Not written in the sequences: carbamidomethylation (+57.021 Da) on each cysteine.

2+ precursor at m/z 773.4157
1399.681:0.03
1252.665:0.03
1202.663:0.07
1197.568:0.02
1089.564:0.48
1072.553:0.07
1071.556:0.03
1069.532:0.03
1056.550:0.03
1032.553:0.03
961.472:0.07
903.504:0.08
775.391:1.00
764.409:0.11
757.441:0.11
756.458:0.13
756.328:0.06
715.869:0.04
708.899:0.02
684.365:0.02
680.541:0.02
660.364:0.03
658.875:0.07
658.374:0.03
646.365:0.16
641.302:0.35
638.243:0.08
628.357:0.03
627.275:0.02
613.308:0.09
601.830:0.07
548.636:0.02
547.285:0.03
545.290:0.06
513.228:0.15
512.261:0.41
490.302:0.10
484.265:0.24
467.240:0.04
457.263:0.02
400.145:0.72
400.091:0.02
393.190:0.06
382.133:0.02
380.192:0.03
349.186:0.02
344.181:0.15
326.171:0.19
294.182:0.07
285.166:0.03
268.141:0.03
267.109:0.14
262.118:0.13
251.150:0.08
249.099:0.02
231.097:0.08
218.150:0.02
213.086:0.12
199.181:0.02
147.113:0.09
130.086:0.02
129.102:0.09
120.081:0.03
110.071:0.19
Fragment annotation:
1089.56: y9
326.17: b3-H2O
344.18: b3
213.09: b2-H2O
757.44: y6-NH3
764.41: precursor-H2O++
490.30: y4
129.10: y1-H2O
147.11: y1
231.10: b2
903.50: y7
1202.66: y10
601.83: y10++
294.18: y2
1072.55: y9-NH3
545.29: y9++
658.37: y11++
1071.56: y9-H2O
1032.55: y8
1056.55: b9
1252.67: b11
120.08: F immonium
130.09: y1-NH3
708.90: y12++
457.26: b4
Best match: ETLIGEEQRPVFK
Conf.: 99%
Modifications: none
Molecular formula: C69H112N18O22
Calculated monoisotopic mass: 1544.8199 Da
Precursor error: -1.9 ppm
Bond coverage: 9 of 12
Source protein: KICSTOR complex protein ITFG2 (ITFG2, Q969R8)
Species: Homo sapiens

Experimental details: Source organism: Homo sapiens. These are HCD spectra.